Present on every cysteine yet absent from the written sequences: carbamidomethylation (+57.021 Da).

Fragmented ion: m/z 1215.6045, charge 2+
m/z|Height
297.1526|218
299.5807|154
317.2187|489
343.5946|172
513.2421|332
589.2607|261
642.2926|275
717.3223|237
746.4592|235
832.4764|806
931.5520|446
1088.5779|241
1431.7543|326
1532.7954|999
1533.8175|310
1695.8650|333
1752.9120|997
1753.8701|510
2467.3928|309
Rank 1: AAATESFGYTEEELVSSDIIGIK - probable
Modifications: none | Precursor error: +3.9 ppm | Matched intensity: 63% | Bond coverage: 7 of 22 | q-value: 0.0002 | Protein match: Glyceraldehyde-3-phosphate dehydrogenase (gap, B0MGD3) | Residues: 283-305 | Protein's organism: Anaerostipes caccae | Measured neutral mass: 2429.194 Da
Ions assigned:
ion	m/z
b4-H2O	297.1526
y3	317.2187
b8-H2O	717.3223
y8	832.4764
y9	931.5520
y13	1431.7543
y14	1532.7954
y15	1695.8650
y16	1752.9120

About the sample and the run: The study's record names Anaerostipes caccae and Pseudoramibacter alactolyticus. The sample: material: cells; time: mid-exponential phase. The proteins underwent trypsin digestion. Instrument used: Q Exactive. Fragmentation used: HCD.